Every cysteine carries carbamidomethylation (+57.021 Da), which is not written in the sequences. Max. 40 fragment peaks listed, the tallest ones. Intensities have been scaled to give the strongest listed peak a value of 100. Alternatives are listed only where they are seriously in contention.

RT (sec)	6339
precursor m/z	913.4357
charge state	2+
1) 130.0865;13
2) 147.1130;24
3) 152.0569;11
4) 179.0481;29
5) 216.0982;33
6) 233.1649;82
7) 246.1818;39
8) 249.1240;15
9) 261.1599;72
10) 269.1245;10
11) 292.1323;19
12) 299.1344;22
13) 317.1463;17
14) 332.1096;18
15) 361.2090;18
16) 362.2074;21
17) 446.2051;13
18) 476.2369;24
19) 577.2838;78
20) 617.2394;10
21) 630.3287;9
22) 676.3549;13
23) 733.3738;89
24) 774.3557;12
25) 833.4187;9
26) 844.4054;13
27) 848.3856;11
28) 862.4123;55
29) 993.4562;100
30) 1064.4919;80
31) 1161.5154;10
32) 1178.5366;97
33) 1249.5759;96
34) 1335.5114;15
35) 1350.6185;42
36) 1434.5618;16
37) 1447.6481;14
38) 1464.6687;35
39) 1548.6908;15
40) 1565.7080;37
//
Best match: IFTNTANAMEGVTDDVK - 0.99
Theoretical neutral mass: 1824.8564 Da; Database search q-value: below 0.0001
Ion assignments: y1 +K at 147.1130, y2 +V at 246.1818, y3 +D at 361.2090, y4 +D at 476.2369, y5 +T at 577.2838, y6 +V at 676.3549, y7 +G at 733.3738, y8 +E at 862.4123, y9 +M at 993.4562, y10 +A at 1064.4919, y11 +N at 1178.5366, y14 +NTA at 1464.6687, y15 +T at 1565.7080, b2 +IF at 261.1599, b3 +T at 362.2074, b8 at 833.4187, b12 at 1249.5759, y1-NH3 at 130.0865, y8-H2O at 844.4054, y11-NH3 at 1161.5154, y15-NH3 at 1548.6908, y15-H2O^2+ at 774.3557, y16-NH3^2+ at 848.3856, b6-H2O at 630.3287, b14-H2O at 1447.6481, a2 at 233.1649, int. TN at 216.0982, int. FT at 249.1240, int. TNT-H2O at 299.1344, int. TNT at 317.1463, int. TDD at 332.1096

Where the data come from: The sample was sourced from Staphylococcus aureus. The study examines how the atypical small RNA RsaC of Staphylococcus aureus controls the oxidative stress response, manganese import and nutritional immunity. Label-free proteomics compared cytoplasmic proteins of tested strains grown for 6 h in BHI or in manganese-depleted (chelex-treated) BHI with or without added MnCl2. Cytoplasmic protein extracts from cells grown 6 h, trypsin digestion, label-free spectral count nanoLC-MS/MS (TripleTOF 5600 or Q Exactive), in triplicate. Experimental condition: material: cytoplasmic proteins; method: label-free nanoLC-MS/MS. Proteins were proteolysed with trypsin.